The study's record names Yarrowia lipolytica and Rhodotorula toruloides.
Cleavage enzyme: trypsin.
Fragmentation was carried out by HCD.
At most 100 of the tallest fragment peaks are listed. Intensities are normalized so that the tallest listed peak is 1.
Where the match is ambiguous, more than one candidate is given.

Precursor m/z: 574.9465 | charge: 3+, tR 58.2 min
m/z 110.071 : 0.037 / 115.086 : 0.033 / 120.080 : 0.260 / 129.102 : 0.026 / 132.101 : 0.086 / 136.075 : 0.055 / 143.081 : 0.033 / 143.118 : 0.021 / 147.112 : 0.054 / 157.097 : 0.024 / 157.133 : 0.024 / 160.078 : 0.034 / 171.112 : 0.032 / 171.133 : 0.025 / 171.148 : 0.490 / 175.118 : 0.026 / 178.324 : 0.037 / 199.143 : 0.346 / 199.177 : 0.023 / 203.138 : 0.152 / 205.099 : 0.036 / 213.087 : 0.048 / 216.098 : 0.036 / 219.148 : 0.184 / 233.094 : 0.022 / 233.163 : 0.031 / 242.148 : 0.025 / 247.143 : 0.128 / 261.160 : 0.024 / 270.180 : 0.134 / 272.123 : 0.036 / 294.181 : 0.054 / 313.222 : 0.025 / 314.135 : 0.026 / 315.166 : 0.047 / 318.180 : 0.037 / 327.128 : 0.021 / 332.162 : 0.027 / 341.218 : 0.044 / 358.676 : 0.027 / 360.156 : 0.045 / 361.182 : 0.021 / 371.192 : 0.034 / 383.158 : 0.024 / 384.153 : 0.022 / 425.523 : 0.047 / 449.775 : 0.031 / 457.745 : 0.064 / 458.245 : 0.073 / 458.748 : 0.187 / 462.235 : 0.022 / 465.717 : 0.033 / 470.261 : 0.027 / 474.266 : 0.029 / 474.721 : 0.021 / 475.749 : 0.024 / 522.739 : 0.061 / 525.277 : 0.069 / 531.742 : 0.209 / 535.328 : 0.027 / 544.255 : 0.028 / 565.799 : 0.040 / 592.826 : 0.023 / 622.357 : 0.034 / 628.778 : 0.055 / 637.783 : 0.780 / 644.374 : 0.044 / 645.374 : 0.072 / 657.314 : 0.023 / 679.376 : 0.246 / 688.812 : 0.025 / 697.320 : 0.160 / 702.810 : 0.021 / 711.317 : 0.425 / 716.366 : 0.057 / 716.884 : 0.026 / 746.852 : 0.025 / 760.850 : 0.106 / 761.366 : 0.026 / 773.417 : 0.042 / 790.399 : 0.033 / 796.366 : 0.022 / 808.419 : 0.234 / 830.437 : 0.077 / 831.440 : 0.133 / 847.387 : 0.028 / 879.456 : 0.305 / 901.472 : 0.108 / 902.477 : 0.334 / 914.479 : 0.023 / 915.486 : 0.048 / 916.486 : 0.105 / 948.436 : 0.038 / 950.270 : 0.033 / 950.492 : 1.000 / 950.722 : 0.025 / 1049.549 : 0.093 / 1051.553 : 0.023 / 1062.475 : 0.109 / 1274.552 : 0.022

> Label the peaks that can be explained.
132.101 y1 +L, 203.138 y2 +A, 544.255 b4, 358.676 b6++ +TA, 847.387 b7 +M, 948.436 b8 +T, 474.721 b8++, 1062.475 b9 +N, 531.742 b9++, 1274.552 b11 +PD, 637.783 b11++, 711.317 b12++ +F, 760.850 b13++ +V, 796.366 b14++ +A, 465.717 b8-H2O++, 522.739 b9-H2O++, 628.778 b11-H2O++, 702.810 b12-NH3++, 318.180 internal FVA, 327.128 internal NPD, 360.156 internal PDF, 110.071 immonium H, 120.080 immonium F, 136.075 immonium Y

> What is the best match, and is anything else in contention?
RYSHTAMTNPDFVAL
Match confidence: firm, 99%

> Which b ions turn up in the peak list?
b4, b6, b7, b8, b9, b11, b12, b13 and b14.